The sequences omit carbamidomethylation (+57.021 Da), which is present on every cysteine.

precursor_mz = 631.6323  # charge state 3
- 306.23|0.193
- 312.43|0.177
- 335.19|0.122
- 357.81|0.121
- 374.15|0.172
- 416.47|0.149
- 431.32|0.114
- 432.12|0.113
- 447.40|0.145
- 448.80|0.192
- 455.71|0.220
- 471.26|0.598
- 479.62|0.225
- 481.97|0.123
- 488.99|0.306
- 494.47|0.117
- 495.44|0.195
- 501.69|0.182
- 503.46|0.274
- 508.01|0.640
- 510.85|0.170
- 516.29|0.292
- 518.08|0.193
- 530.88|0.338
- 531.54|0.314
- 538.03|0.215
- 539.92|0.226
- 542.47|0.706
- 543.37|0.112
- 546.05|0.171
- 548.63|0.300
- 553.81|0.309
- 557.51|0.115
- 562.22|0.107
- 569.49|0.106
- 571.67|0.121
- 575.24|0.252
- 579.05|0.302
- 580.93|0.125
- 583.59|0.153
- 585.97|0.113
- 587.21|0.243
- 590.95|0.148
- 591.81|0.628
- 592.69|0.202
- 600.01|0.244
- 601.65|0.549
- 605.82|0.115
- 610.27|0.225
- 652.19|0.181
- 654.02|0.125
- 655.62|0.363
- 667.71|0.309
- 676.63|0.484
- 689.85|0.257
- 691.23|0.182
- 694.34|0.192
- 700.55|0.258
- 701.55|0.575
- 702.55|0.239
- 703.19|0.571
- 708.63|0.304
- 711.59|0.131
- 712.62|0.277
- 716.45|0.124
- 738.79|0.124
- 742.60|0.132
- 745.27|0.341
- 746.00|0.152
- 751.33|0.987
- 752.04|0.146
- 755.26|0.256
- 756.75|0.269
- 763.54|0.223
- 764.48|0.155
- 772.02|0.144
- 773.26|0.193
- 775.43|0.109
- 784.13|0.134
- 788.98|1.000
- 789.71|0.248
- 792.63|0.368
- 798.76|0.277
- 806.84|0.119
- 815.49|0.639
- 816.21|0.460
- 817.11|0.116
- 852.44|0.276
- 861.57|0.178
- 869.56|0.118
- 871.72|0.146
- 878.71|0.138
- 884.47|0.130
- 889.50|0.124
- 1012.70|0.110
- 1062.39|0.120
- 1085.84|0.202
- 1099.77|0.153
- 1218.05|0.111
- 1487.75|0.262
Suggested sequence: HSSLHTESDEDIAPAQR - 98%
Molecular formula: C77H121N25O31 | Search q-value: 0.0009 | Source protein: AP-3 complex subunit delta-1 (AP3D1, Q865S1) | Species: Bos taurus
Assigned peaks: 312.43 b3, 471.26 y4, 488.99 b9-H2O^2+, 508.01 y9^2+, 542.47 y5, 543.37 y5 M+1, 655.62 y6, 667.71 b12-H2O^2+, 676.63 b12^2+, 703.19 b13-H2O^2+, 792.63 b7, 878.71 y16^2+

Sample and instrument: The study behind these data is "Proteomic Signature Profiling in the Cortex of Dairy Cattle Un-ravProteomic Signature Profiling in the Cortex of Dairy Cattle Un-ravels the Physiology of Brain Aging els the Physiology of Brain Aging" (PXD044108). Species: Bos taurus. Conditions of this sample: material: brain cortex; health: healthy; treatment: adult (7-12 years). For digestion, trypsin was used. Recorded with CID fragmentation (instrument: LTQ Orbitrap). The fragment scans are low resolution (about ±0.5 m/z).